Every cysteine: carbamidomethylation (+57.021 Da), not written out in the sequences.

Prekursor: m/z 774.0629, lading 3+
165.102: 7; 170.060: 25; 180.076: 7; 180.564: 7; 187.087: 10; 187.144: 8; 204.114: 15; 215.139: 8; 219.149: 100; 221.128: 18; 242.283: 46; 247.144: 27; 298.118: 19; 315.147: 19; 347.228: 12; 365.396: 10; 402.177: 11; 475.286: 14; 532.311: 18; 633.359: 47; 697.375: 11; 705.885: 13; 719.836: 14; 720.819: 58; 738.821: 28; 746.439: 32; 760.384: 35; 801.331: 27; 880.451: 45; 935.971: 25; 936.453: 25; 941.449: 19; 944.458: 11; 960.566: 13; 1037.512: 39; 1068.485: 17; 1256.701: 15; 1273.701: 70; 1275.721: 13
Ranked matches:
- FVWQSFDHPTDTLLTGQSLK 0.90
Modified residues: none | Calculated mass: 2319.1535 Da | Precursor error: +5.7 ppm | Bond coverage: 11 of 19 | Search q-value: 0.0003
Fragment ions: 347.23 [y3+]; 475.29 [y4+]; 532.31 [y5+]; 633.36 [y6+]; 746.44 [y7+]; 960.57 [y9+]; 1273.70 [y12+]; 705.89 [y13++]; 880.45 [y16++]; 944.46 [y17++]; 1037.51 [y18++]; 247.14 [b2+]; 697.38 [y13-NH3++]; 935.97 [y17-NH3++]; 219.15 [a2+]; 187.14 [TL-CO internal]; 215.14 [TL internal]; 315.15 [WQ internal]; 402.18 [WQS internal]

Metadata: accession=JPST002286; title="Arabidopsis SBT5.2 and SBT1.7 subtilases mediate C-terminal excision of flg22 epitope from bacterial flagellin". Recorded for this sample: organism: Arabidopsis thaliana; strain: Columbia; material: native 2D gel piece of submerged culture medium; genotype: wild type; medium: B5 liquid medium with 1% sucrose; extract: in-gel Lys-C/trypsin digest. Digest: trypsin. Instrument: Q Exactive, HCD.